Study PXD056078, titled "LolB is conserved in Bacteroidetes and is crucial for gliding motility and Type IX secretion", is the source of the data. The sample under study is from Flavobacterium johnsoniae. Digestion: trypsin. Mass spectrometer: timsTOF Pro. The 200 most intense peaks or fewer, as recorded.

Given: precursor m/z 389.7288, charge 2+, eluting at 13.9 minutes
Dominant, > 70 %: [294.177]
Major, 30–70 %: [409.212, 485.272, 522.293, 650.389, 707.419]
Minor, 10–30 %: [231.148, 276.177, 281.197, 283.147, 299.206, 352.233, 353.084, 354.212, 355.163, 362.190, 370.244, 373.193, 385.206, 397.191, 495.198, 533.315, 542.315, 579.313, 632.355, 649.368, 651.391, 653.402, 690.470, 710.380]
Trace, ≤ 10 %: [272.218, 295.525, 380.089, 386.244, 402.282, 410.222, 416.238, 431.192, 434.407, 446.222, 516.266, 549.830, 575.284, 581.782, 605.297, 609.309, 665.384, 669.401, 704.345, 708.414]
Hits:
- AGKIDFK (0.99)
Chemical formula: C36H59N9O10 | Intensity explained: 51% | Residues the ladder does not order: F6-K7
Assigned peaks:
y2	294.177
y4	522.293
b5	485.272
y5	650.389
y6	707.419
y3	409.212
y6²⁺	354.212
y5 M+1	651.391
b4-H2O	352.233
b4	370.244
GKI internal	299.206